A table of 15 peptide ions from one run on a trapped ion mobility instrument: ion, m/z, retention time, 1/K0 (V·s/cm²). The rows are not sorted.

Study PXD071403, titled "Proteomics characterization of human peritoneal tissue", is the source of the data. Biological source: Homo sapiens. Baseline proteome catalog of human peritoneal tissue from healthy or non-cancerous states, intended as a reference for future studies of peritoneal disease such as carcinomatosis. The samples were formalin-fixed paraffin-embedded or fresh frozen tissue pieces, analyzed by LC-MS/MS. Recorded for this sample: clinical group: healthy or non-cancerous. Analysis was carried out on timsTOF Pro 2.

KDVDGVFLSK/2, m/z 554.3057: 27.1 min, 1/K0 0.884
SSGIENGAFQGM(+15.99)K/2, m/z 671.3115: 21.8 min, 1/K0 0.947
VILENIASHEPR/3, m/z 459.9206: 34.8 min, 1/K0 0.788
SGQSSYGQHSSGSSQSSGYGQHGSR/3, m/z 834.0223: 6.5 min, 1/K0 0.979
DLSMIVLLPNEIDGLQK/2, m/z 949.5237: 85.8 min, 1/K0 1.154
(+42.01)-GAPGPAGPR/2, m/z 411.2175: 5.7 min, 1/K0 0.782
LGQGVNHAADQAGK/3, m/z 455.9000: 7.9 min, 1/K0 0.696
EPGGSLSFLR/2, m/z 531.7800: 51.3 min, 1/K0 0.863
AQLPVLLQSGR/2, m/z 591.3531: 50.5 min, 1/K0 0.927
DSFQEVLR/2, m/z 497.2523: 42.6 min, 1/K0 0.849
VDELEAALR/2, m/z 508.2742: 42.1 min, 1/K0 0.838
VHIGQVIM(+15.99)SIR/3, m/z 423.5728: 41.1 min, 1/K0 0.755
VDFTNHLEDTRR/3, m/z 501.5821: 24.0 min, 1/K0 0.782
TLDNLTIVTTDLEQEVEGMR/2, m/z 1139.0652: 86.3 min, 1/K0 1.233
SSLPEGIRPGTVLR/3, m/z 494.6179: 38.8 min, 1/K0 0.764